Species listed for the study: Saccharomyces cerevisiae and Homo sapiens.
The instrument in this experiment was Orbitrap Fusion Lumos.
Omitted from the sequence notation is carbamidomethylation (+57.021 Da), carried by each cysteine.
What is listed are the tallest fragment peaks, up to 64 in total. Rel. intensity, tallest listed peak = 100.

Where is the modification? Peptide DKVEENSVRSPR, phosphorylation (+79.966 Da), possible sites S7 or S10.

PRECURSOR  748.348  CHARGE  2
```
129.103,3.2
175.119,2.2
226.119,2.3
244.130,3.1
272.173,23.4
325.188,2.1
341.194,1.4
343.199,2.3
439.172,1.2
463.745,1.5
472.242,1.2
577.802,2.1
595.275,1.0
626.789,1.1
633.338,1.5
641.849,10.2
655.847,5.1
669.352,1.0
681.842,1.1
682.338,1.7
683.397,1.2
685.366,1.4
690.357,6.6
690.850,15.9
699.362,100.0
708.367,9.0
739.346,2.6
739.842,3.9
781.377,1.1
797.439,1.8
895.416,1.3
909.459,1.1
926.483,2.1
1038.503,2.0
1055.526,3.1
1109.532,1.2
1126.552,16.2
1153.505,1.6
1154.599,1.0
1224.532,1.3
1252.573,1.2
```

Evidence: y3 at 439.172 and y4 at 595.275. Fits S10. Does not fit S7. The modification is located at S10, i.e. DKVEENSVRS[Phospho]PR.

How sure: near certain
Assigned peaks:
m/z 699.362: parent-H3PO4^2+
m/z 272.173: y2
m/z 1126.552: b10-H3PO4
m/z 641.849: y11-H3PO4^2+
m/z 739.842: parent-NH3^2+
m/z 244.130: b2
m/z 1055.526: y9-H3PO4
m/z 739.346: parent-H2O^2+
m/z 343.199: b3
m/z 226.119: b2-H2O
m/z 175.119: y1
m/z 325.188: b3-H2O
m/z 577.802: y10-H3PO4^2+
m/z 926.483: y8-H3PO4
m/z 797.439: y7-H3PO4
m/z 1153.505: y9
m/z 463.745: y8-H3PO4^2+
m/z 341.194: y3-H3PO4
m/z 1224.532: b10
m/z 895.416: y7
m/z 472.242: b4
m/z 683.397: y6-H3PO4
m/z 1252.573: y10
m/z 439.172: y3
m/z 781.377: y6
m/z 626.789: y10^2+
m/z 1154.599: y10-H3PO4
m/z 595.275: y4